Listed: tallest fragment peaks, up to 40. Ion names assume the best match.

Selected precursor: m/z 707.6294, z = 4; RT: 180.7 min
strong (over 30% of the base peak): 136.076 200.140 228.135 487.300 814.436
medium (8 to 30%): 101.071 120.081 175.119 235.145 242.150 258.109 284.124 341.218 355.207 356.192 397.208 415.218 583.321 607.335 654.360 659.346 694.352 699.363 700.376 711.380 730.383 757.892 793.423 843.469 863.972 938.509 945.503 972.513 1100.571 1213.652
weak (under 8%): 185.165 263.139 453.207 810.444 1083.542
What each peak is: 175.119 = y1, 487.300 = y4, 659.346 = y6, 730.383 = y7, 843.469 = y8, 972.513 = y9, 1100.571 = y10, 1213.652 = y11, 607.335 = y11++, 700.376 = y13++, 757.892 = y14++, 814.436 = y15++, 863.972 = y16++, 945.503 = y17++, 228.135 = b2, 341.218 = b3, 583.321 = b5, 654.360 = b6, 711.380 = b7, 810.444 = b8, 938.509 = b9, 235.145 = y4-H2O++, 694.352 = b7-NH3, 793.423 = b8-NH3, 200.140 = a2, 242.150 = int IQ, 258.109 = int QE, 263.139 = int YV, 356.192 = int IQN, 415.218 = int VLDS, 101.071 = Imm-Q, 136.076 = Imm-Y
Match: NIIQNAGVQYVLDSVIQELAGDPSKR
Match probability: 99%
Next best: nothing close
Mods: none
Error: +0.3 ppm
Explained intensity: 89%
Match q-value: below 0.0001
From protein: alpha-mannosidase (DPMN_035724, A0A9D4M9P2)
Protein positions: 383-408
Measured neutral mass: 2826.488 Da
Residues the ladder does not order: N1-I2, Q4-N5, S14-V15, G21-D22, P23-K25

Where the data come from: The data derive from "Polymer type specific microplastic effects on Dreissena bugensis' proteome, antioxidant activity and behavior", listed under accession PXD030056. Material from Dreissena rostriformis bugensis was analysed. Digestive gland lysed in urea/thiourea/CHAPS buffer, sonicated, reduced, alkylated and trypsin-digested in solution; nano-LC on PepMap C18 (50 cm) with 170 min gradient; Q Exactive HF-X data-dependent acquisition, top 15. The sample: material: digestive gland. Digestion protease: trypsin. Measured on Q Exactive HF-X.